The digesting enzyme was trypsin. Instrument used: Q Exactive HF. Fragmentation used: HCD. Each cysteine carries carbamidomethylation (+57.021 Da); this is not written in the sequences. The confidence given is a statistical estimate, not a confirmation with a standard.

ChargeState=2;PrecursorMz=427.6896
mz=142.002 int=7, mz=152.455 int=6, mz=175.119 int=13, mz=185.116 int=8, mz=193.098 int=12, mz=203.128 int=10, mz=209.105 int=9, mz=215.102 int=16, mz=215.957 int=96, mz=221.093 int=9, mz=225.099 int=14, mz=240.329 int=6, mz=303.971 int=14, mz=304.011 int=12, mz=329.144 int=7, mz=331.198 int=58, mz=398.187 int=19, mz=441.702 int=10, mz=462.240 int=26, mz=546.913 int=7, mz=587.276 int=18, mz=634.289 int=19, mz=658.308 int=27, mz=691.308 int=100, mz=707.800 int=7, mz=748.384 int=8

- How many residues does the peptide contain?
  Length: 8 residues.

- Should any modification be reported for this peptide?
  No.

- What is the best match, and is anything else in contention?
  YGGDMPSK
Est. probability: 0.99

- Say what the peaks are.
  691.308 y7+, 331.198 y3+, 462.240 y4+, 634.289 y6+, 193.098 a2+, 221.093 b2+

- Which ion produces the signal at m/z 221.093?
  m/z 221.093 is b2+: the first 2 residues (YG), charge 1+.

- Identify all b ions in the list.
  b2.

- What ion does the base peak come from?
  m/z 691.308: y7+, the last 7 residues (GGDMPSK), charge 1+.

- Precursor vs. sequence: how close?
  theoretical_mz=427.6893; error=+0.8 ppm.